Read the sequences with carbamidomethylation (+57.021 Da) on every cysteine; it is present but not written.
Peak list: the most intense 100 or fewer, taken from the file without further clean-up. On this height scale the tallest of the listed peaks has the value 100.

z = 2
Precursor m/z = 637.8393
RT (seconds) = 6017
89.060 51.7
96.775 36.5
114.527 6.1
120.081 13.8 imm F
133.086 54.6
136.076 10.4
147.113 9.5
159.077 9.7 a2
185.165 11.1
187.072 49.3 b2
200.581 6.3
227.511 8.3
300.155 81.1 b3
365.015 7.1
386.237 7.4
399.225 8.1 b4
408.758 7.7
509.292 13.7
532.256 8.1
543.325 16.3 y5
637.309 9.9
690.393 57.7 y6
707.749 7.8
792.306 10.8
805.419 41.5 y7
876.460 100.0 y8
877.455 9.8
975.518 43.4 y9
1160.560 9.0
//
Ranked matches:
* DALVADFPGLTR, 99%
Modified residues: none
Molecular formula: C57H91N15O18
Calculated mass: 1273.6667 Da
Intensity explained: 60%
Species: Escherichia coli
Measured neutral mass: 1273.664 Da

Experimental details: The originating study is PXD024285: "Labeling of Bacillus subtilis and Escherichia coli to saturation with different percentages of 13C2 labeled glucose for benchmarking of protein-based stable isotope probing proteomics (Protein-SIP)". Species in the dataset: Escherichia coli and Bacillus subtilis subsp. subtilis 6051-HGW. Conditions of this sample: strain: K12; material: cells; medium: M9 minimal medium with glucose; treatment: glucose-2-13C labeling; dose: 0% 13C2 glucose (natural abundance). Digest: trypsin. Measured on Q Exactive Plus (HCD).